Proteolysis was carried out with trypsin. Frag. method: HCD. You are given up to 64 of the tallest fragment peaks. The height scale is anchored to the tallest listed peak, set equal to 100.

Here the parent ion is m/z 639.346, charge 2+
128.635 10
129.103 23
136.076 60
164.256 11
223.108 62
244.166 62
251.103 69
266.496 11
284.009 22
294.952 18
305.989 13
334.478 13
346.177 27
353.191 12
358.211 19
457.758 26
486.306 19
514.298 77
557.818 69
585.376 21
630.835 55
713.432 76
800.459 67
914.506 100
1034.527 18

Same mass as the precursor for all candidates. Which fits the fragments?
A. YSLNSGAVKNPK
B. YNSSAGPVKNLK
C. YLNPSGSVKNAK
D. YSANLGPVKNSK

A, namely YSLNSGAVKNPK. Matches among the b and y ions: 12 for A, 1 for B, 1 for C and 3 for D.

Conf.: confident
Ion assignments: y1-H2O = 129.10; immonium Y = 136.08; a2 = 223.11; y2 = 244.17; b2 = 251.10; b3-H2O = 346.18; y3 = 358.21; y9++ = 457.76; y4 = 486.31; y10++ = 514.30; y11++ = 557.82; y5 = 585.38; precursor-NH3++ = 630.84; y7 = 713.43; y8 = 800.46; y9 = 914.51; b10 = 1034.53